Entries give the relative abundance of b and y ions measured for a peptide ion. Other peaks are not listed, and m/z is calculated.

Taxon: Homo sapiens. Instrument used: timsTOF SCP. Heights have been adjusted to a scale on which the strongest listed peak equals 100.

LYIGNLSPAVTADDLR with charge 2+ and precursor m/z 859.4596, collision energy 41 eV
277.155|70 = b2
288.203|72 = y2
390.239|100 = b3
447.260|57 = b4
561.303|63 = b5
589.294|51 = y5
674.387|89 = b6
690.342|70 = y6
761.419|66 = b7
789.410|10 = y7
858.472|62 = b8
860.447|90 = y8
957.500|79 = y9
1044.532|52 = y10
1157.616|44 = y11
1200.662|52 = b12
1271.659|65 = y12
1441.765|31 = y14

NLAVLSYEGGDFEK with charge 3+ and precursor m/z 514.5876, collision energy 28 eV
299.171|100 = b3
398.240|23 = b4
423.224|31 = y3
472.703|9 = y8^2
511.324|41 = b5
598.356|40 = b6
944.400|31 = y8
1031.432|21 = y9

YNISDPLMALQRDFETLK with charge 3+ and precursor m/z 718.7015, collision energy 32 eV
278.114|31 = b2
391.198|60 = b3
478.230|98 = b4
593.257|61 = b5
637.356|48 = y5
781.424|70 = y13^2
838.937|100 = y14^2
882.453|87 = y15^2
934.434|69 = b8
938.995|78 = y16^2
996.017|90 = y17^2
1149.626|42 = y9

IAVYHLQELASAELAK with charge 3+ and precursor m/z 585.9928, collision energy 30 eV
284.197|52 = b3
292.663|98 = b5^2
460.277|77 = y4
531.314|100 = y5
584.319|74 = b5
618.346|57 = y6
655.359|63 = y12^2
689.383|85 = y7
713.372|50 = b13^2
821.944|33 = y15^2
931.509|26 = y9
954.504|58 = b8
1059.568|39 = y10

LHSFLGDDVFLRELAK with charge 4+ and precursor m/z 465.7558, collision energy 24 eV
485.251|96 = b4
545.816|100 = y9^2
603.330|73 = y10^2
616.378|94 = y5
729.462|22 = y6
876.530|85 = y7

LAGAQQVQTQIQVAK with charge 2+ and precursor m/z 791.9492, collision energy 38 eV
313.187|58 = b4
317.218|81 = y3
441.246|100 = b5
445.277|72 = y4
558.361|71 = y5
569.304|57 = b6
668.373|55 = b7
686.420|18 = y6
787.467|48 = y7
796.431|55 = b8
897.479|44 = b9
915.526|36 = y8
1014.594|70 = y9
1025.537|32 = b10
1138.621|61 = b11
1142.653|36 = y10